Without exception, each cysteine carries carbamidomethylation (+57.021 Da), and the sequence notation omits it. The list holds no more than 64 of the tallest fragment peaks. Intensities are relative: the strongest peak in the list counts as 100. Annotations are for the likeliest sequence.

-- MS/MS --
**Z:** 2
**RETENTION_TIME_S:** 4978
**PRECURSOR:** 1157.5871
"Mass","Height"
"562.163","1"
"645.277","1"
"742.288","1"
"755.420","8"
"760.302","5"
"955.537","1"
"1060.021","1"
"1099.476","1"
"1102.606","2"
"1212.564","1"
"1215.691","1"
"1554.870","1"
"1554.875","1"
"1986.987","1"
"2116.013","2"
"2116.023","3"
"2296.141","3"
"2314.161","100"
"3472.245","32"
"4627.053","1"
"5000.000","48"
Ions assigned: 645.277 b6, 742.288 b7-H2O, 755.420 y7, 760.302 b7, 955.537 y9, 1099.476 b10, 1102.606 y10, 1212.564 b11, 1215.691 y11, 1554.870 y14, 1986.987 y18, 2116.023 y19, 2314.161 precursor
Leading candidate: VVESDDDPELLFSIPFHGAVK
Reliability: fairly high
Alternative assignments: n/a
Explained intensity: 59%
Backbone bonds with an ion: 8 of 20
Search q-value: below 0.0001
Measured neutral mass: 2313.160 Da
Order taken from the database: S4-D6, P8-L10, S13-I14, P15-K21

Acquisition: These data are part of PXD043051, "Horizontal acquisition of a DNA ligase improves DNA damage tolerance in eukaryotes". The sample was taken from Adineta vaga. Experimental condition: material: whole animal soluble protein extract. Enzyme: trypsin. MS used: timsTOF Pro.